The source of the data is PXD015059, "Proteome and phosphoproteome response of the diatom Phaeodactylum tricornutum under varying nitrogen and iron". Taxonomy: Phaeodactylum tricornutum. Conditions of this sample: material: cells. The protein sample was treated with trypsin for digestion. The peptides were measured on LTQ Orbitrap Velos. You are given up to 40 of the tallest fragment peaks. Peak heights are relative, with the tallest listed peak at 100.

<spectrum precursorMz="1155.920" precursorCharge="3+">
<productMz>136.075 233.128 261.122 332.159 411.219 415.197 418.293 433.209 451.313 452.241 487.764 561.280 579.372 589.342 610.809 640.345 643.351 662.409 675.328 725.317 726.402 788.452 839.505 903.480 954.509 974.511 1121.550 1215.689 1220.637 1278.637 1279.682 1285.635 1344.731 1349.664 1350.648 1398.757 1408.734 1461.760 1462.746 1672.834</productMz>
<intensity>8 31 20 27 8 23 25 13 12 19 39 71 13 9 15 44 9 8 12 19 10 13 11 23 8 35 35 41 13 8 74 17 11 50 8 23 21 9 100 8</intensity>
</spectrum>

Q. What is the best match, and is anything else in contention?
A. [iTRAQ8plex]-IGNAQDAM[Oxidation]VELPYATYEPLDDLM[Oxidation]QK[iTRAQ8plex]
P(correct): 99%

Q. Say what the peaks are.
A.
1462.75 → b11
1279.68 → y8
1349.66 → b10
640.35 → y8^2
1215.69 → y8-CH4SO
974.51 → b7
1121.55 → b8
233.13 → int. PY-CO
332.16 → int. PYA
418.29 → b1
903.48 → b6
1408.73 → y9
261.12 → int. PY
433.21 → int. PYAT
788.45 → b5
579.37 → y2
1220.64 → b9
451.31 → y1
1344.73 → y9-CH4SO
839.51 → y4
726.40 → y3
954.51 → y5
136.08 → imm. Y
1672.83 → y11
662.41 → y3-CH4SO

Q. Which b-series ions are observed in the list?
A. b1, b5, b6, b7, b8, b9, b10 and b11.

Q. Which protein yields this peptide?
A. Limiting CO2-inducible protein B/C beta carbonyic anhydrase domain-containing protein (pt43233, A0A173LZ50), residues 434 to 458.

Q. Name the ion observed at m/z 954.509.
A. The signal at m/z 954.509 is annotated y5: the last 5 residues (DLMQK), charge 1+.

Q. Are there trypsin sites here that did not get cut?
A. None were missed.